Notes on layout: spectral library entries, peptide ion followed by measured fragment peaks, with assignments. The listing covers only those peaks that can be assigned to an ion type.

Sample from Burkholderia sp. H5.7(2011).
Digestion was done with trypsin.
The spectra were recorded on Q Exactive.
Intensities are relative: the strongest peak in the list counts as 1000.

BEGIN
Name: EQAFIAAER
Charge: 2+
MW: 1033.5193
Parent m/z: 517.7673
# m/z (Th), Abund, ion
84.045, 240, E-H2O immonium
86.097, 721, L/I immonium
101.071, 63, Q immonium
102.055, 190, a1+
120.081, 372, F immonium
158.092, 26, y1-NH3+
175.119, 376, y1+
191.117, 116, internal AF-CO
219.113, 63, internal AF
240.098, 688, b2-H2O+
241.080, 114, b2-NH3+
258.109, 204, b2+
287.134, 25, y2-NH3+
304.160, 29, y2+
311.135, 707, b3-H2O+
329.147, 91, b3+
332.196, 29, internal AFI
358.168, 50, y3-NH3+
375.199, 193, y3+
429.208, 45, y4-NH3+
444.237, 29, y8-H2O++
446.235, 1000, y4+
458.203, 126, b4-H2O+
559.319, 809, y5+
706.387, 557, y6+
777.425, 864, y7+
888.450, 50, y8-NH3+
END
Assignment confidence: firm, 99%

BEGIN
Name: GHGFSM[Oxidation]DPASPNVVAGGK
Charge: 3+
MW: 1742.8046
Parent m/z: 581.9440
# m/z (Th), Abund, ion
120.082, 91, F immonium
129.103, 487, y1-H2O+
141.102, 179, internal PA-CO
147.113, 150, y1+
167.094, 112, a2+
169.097, 210, internal PA
185.093, 146, internal SP
186.124, 95, y2-H2O+
195.088, 380, b2+
204.135, 104, y2+
212.103, 330, internal PN
252.109, 149, b3+
256.129, 216, internal PAS
261.155, 267, y3+
311.171, 309, internal PNV
332.193, 528, y4+
350.102, 99, internal SM[Oxidation]D
371.220, 400, y8++
374.639, 173, b7++
398.204, 95, internal SPNV
399.172, 124, b4+
405.727, 114, y9-H2O++
410.241, 92, internal PNVV
414.733, 112, y9++
423.162, 126, b8++
431.262, 460, y5+
468.205, 93, b5-H2O+
486.208, 140, b5+
498.778, 104, y11++
530.332, 232, y6+
633.239, 122, b6+
644.370, 320, y7+
684.274, 217, b7-CH4SO+
730.261, 111, b7-H2O+
741.427, 1000, y8+
748.272, 975, b7+
828.459, 572, y9+
899.499, 144, y10+
900.497, 153, y10+ iso1
916.358, 89, b9+
996.544, 96, y11+
997.548, 115, y11+ iso1
END
Assignment confidence: firm, 99%

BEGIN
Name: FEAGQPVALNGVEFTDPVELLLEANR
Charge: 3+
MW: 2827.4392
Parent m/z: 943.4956
# m/z (Th), Abund, ion
197.129, 185, internal PV
249.123, 175, a2+
257.125, 116, internal AGQ
268.167, 101, internal PVA
271.141, 83, internal NGV
277.119, 280, b2+
289.162, 115, y2+
326.172, 231, internal PVE
348.156, 138, b3+
360.198, 243, y3+
381.250, 39, internal PVAL
439.252, 98, internal PVEL
489.243, 367, y4+
515.223, 44, b5-H2O+
516.215, 34, b5-NH3+
533.238, 259, b5+
577.331, 137, y10++
602.328, 486, y5+
715.412, 429, y6+
729.359, 159, b7+
800.393, 149, b8+
828.493, 269, y7+
913.479, 133, b9+
957.541, 403, y8+
1056.601, 123, y9+
1084.542, 101, b11+
1135.644, 36, y10-H2O+
1153.664, 1000, y10+
1183.597, 51, b12+
1251.642, 36, y11-NH3+
1268.680, 266, y11+
1295.619, 33, b13-NH3+
1312.651, 42, b13+
1369.729, 196, y12+
1516.789, 82, y13+
1517.783, 105, y13+ iso1
1645.816, 104, y14+
END
Assignment confidence: firm, 99%

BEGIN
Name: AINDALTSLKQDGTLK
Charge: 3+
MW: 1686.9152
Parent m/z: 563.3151
# m/z (Th), Abund, ion
129.103, 135, y1-H2O+
130.087, 62, y1-NH3+
147.113, 104, y1+
157.134, 1000, a2+
185.129, 223, b2+
202.082, 27, internal ND-CO
230.077, 224, internal ND
260.197, 50, y2+
301.115, 319, internal NDA
397.173, 21, b4-NH3+
414.198, 61, b4+
418.266, 99, y4+
495.284, 29, y9++
533.293, 39, y5+
545.810, 98, y10++
602.356, 62, y11++
628.867, 30, y12-H2O++
637.870, 119, y12++
643.336, 48, y6-H2O+
644.329, 35, y6-NH3+
661.351, 87, y6+
695.385, 109, y13++
743.402, 61, y14-H2O++
743.896, 84, y14-NH3++
752.406, 336, y14++
772.428, 40, y7-NH3+
789.448, 113, y7+
902.533, 65, y8+
989.565, 154, y9+
1072.601, 29, y10-H2O+
1090.613, 239, y10+
1203.698, 68, y11+
1274.733, 24, y12+
END
Assignment confidence: firm, 99%